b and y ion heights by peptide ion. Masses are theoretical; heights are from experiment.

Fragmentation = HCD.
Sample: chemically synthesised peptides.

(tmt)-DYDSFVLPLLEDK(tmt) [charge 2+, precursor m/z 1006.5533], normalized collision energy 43
345.197 67 b1
376.276 94 y1
491.303 24 y2
508.260 15 b2
620.345 17 y3
623.287 100 b3
710.319 62 b4
733.429 15 y4
846.513 5 y5
857.388 74 b5
943.566 33 y6
956.456 43 b6
1056.650 7 y7
1069.540 14 b7
1155.719 2 y8
1389.819 2 y10

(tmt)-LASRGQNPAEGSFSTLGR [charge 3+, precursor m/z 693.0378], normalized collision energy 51
175.119 100 y1
232.140 23 y2
329.216 8 b4^2
343.254 83 b1
345.224 22 y3
414.291 70 b2
421.756 8 b6^2
446.272 10 y4
478.777 62 b7^2
501.323 36 b3
527.304 16 b8^2
533.304 16 y5
562.822 21 b9^2
627.344 23 b10^2
655.854 20 b11^2
657.424 4 b4
680.373 9 y6
699.370 11 b12^2
714.446 27 b5
767.405 6 y7
824.426 22 y8
842.505 4 b6
953.469 10 y9
956.547 9 b7
1024.506 9 y10
1121.559 9 y11

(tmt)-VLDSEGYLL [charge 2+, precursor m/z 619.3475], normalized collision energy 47
132.102 11 y1
245.186 14 y2
329.239 64 b1
442.323 29 b2
557.350 100 b3
644.382 45 b4
773.424 57 b5
830.446 63 b6
993.509 4 b7

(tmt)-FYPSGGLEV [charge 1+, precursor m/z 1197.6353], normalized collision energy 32
247.129 1 y2
377.239 86 b1
540.302 100 b2
637.355 5 b3
658.341 28 y7
724.387 14 b4
781.408 10 b5
821.404 15 y8
838.430 19 b6
951.514 15 b7
1080.556 19 b8

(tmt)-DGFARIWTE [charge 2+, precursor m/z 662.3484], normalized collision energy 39
148.060 16 y1
249.108 36 y2
345.197 49 b1
388.716 74 b5^2
402.219 14 b2
435.187 7 y3
445.258 14 b6^2
538.298 12 b7^2
549.287 53 b3
588.822 14 b8^2
620.324 29 b4
704.373 6 y5
775.410 8 y6
776.425 5 b5
922.478 5 y7
979.500 100 y8

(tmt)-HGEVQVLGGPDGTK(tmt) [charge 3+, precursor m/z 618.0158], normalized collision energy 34
277.150 5 b3^2
326.684 13 b4^2
367.229 5 b1
373.716 29 y5^2
376.276 18 y1
390.714 100 b5^2
402.227 8 y6^2
424.251 1 b2
430.737 2 y7^2
440.248 20 b6^2
477.323 7 y2
487.279 2 y8^2
525.301 3 b8^2
534.345 25 y3
553.293 10 b3
649.372 9 y4
650.377 2 y11^2
652.362 13 b4
746.425 11 y5
780.420 18 b5
803.446 5 y6
860.468 17 y7
879.489 9 b6
973.552 4 y8
992.573 3 b7
1049.594 3 b8
1106.616 3 b9

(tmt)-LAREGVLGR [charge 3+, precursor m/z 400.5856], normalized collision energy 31
173.116 5 y3^2
175.119 53 y1
222.650 3 y4^2
232.140 40 y2
285.700 44 b3^2
343.254 31 b1
345.224 100 y3
350.221 13 b4^2
378.732 15 b5^2
393.733 4 y7^2
428.266 46 b6^2
429.251 29 y8^2
444.293 25 y4
484.808 42 b7^2
501.314 74 y5
513.319 58 b8^2
630.357 46 y6
756.457 2 b5
855.525 5 b6

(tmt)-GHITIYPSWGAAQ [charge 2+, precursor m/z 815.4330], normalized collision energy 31
147.076 34 y1
218.114 21 y2
346.172 4 y4
424.251 10 b2
457.768 15 b6^2
537.335 14 b3
638.382 28 b4
671.361 25 b10^2
706.880 13 b11^2
716.336 15 y7
751.466 56 b5
914.530 100 b6
1098.615 10 b8
1412.752 7 b11